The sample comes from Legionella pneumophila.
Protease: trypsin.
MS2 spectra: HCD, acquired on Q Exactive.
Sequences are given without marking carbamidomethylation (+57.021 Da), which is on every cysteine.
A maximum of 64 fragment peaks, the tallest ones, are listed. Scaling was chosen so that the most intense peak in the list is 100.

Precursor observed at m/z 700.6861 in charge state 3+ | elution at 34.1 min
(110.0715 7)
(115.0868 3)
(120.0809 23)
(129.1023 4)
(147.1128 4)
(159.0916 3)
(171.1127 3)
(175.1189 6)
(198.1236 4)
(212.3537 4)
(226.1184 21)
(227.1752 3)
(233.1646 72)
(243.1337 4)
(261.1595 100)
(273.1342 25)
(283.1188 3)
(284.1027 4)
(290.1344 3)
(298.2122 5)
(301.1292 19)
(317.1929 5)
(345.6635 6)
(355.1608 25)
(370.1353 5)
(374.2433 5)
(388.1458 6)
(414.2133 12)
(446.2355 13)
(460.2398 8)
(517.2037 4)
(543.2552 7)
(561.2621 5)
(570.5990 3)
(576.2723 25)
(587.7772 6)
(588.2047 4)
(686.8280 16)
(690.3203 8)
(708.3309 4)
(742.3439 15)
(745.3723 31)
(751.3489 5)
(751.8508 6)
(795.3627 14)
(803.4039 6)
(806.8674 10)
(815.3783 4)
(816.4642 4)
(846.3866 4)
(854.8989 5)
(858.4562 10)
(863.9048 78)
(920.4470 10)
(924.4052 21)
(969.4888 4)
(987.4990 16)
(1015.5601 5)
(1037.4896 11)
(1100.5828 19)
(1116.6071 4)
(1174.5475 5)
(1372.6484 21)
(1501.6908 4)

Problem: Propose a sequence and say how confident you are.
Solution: LFIPQEPTHIESFDEAAR (99%)

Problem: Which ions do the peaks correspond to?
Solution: 110.0715 = imm. H; 120.0809 = imm. F; 175.1189 = y1+; 198.1236 = internal PQ-CO; 226.1184 = internal PQ; 233.1646 = a2+; 243.1337 = internal IE; 261.1595 = b2+; 317.1929 = y3+; 345.6635 = y6-H2O++; 355.1608 = internal PQE; 374.2433 = b3+; 446.2355 = y4+; 543.2552 = y5-H2O+; 561.2621 = y5+; 576.2723 = y15+++; 587.7772 = y10++; 686.8280 = y12++; 690.3203 = y6-H2O+; 708.3309 = y6+; 742.3439 = y13-H2O++; 751.3489 = y13++; 751.8508 = y13++ 13C; 795.3627 = y7+; 806.8674 = y14-NH3++; 815.3783 = y14++; 854.8989 = y15-H2O++; 863.9048 = y15++; 920.4470 = y16++; 924.4052 = y8+; 1037.4896 = y9+; 1174.5475 = y10+; 1372.6484 = y12+; 1501.6908 = y13+